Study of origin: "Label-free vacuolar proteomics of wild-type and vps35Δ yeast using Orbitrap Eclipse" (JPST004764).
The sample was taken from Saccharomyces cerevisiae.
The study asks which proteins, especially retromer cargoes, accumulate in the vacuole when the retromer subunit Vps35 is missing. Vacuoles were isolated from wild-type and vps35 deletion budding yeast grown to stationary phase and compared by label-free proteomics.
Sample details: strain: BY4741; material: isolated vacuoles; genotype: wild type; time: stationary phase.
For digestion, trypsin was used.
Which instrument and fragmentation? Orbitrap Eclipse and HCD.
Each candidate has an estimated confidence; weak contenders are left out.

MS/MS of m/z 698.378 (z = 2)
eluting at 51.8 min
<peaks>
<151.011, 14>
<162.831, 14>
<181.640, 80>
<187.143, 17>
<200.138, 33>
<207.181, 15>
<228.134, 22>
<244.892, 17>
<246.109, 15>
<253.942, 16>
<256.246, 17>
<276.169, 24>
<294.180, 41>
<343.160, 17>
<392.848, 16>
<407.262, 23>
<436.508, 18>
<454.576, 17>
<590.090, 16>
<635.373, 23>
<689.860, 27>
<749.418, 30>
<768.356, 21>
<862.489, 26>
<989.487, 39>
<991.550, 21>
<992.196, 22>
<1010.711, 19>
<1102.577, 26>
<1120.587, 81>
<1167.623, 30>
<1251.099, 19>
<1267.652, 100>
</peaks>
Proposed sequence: KFEELNLDLFK
Certainty: 99%
Monoisotopic mass: 1394.7446 Da
Share of listed intensity explained: 58%
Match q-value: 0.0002
Measured neutral mass: 1394.741 Da
Termini: one end was not made by the enzyme
Stretches of unproven order: L7-D8, F10-K11
Ion assignments: internal-LN-CO (200.14); internal-LN (228.13); b2 (276.17); y2 (294.18); internal-NLD (343.16); y3 (407.26); y5 (635.37); p-NH3++ (689.86); y6 (749.42); y7 (862.49); b8 (989.49); y8 (991.55); b9 (1102.58); y9 (1120.59); y10 (1267.65)